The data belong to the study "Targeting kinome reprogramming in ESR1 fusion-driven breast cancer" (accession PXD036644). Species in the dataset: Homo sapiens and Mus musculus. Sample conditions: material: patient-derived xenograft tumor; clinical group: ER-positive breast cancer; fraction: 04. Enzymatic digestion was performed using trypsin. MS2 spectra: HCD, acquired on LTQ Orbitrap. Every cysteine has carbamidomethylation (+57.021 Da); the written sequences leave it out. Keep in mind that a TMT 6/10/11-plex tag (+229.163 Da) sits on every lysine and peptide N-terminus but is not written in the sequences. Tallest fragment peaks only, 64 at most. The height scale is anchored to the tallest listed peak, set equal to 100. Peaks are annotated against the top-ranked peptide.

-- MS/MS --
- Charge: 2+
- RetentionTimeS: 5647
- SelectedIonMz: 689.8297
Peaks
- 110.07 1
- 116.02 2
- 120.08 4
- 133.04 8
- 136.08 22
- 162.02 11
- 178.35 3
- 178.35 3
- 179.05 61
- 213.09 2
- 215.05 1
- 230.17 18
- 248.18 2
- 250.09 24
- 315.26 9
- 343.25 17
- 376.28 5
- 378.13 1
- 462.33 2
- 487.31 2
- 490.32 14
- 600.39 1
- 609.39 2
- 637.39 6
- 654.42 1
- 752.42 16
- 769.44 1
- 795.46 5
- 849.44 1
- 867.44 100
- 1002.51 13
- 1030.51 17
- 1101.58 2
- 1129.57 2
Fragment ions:
* 867.44 = b5+
* 179.05 = y1+
* 250.09 = y2+
* 136.08 = Y immonium
* 230.17 = cleaved tag
* 1030.51 = b6+
* 343.25 = b1+
* 752.42 = b4+
* 490.32 = b2+
* 1002.51 = a6+
* 315.26 = a1+
* 133.04 = C(cam) immonium
* 637.39 = b3+
* 120.08 = F immonium
* 1101.58 = a7+
* 609.39 = a3+
* 462.33 = a2+
* 1129.57 = b7+
* 849.44 = b5-H2O+
* 378.13 = int. FDD
Candidate peptides:
1. IFFDDYVAC (99%)
Mods: only the fixed ones | Calculated mass: 1377.6478 Da | Precursor error: -2.1 ppm | Cleavages seen: 8 of 8 | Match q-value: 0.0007 | Residues the ladder does not order: none